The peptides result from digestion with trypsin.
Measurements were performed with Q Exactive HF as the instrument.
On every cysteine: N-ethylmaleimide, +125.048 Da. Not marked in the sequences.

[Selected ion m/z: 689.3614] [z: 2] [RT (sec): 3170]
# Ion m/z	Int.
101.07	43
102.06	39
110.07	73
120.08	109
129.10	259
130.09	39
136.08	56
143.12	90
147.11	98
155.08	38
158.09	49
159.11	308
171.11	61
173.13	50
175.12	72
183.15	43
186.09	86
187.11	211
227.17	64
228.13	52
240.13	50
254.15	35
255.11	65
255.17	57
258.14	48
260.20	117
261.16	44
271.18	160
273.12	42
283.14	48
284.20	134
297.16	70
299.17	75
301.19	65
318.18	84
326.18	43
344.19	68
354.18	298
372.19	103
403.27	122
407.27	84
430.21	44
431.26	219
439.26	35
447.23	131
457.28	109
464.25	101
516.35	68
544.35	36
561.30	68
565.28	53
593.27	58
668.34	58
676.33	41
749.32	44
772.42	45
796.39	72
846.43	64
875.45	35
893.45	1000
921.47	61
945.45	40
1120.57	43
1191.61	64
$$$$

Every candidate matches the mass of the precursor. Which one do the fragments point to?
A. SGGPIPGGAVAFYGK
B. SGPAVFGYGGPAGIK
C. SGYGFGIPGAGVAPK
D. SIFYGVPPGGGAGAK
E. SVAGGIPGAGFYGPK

Candidate E. Number of matched b and y ions: 1 for A, 2 for B, 1 for C, 1 for D and 12 for E.

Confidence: almost certain
Peak identities:
Imm-F 120.08
y1-H2O 129.10
y1-NH3 130.09
Imm-Y 136.08
int(VA-CO) 143.12
y1 147.11
int(PG) 155.08
a2 159.11
int(VA) 171.11
int(AGG) 186.09
b2 187.11
int(VAG) 228.13
b3-H2O 240.13
b3 258.14
int(PGAG) 283.14
b4-H2O 297.16
int(AGGI) 299.17
y3 301.19
a5 344.19
b5-H2O 354.18
b5 372.19
int(PGAGF) 430.21
y9 2+ 447.23
y4 464.25
int(PGAGFY) 593.27
y6 668.34
y8 796.39
y9 893.45
y12 1120.57
y13 1191.61